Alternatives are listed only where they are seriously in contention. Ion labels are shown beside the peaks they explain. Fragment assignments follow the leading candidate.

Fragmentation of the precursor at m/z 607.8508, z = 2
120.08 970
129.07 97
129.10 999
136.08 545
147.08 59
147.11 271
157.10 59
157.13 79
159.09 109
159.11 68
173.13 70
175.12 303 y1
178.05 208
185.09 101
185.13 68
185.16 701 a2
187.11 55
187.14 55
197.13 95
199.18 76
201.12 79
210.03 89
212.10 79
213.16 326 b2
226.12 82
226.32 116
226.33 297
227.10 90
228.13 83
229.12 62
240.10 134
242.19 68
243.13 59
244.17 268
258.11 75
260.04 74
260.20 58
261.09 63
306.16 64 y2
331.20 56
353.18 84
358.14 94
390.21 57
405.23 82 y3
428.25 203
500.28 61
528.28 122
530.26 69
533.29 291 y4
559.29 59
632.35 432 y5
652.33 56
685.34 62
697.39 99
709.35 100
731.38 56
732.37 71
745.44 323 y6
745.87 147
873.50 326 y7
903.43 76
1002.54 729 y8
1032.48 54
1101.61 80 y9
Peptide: LVEQLVQVMR
Est. probability: 99%
Competing matches: none found
Mods: none; Molecular formula: C53H95N15O15S; Mass error: +1.5 ppm; Explained intensity: 33%; Bonds covered: 9 of 9; Protein's organism: Rattus norvegicus; Measured neutral mass: 1213.687 Da

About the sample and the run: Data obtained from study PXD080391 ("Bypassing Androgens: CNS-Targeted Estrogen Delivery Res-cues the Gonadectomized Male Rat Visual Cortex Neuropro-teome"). The sample analysed here came from Rattus norvegicus. Experimental condition: strain: Brown Norway; material: visual cortex. Digestion: trypsin. Data acquired on Orbitrap Exploris 480.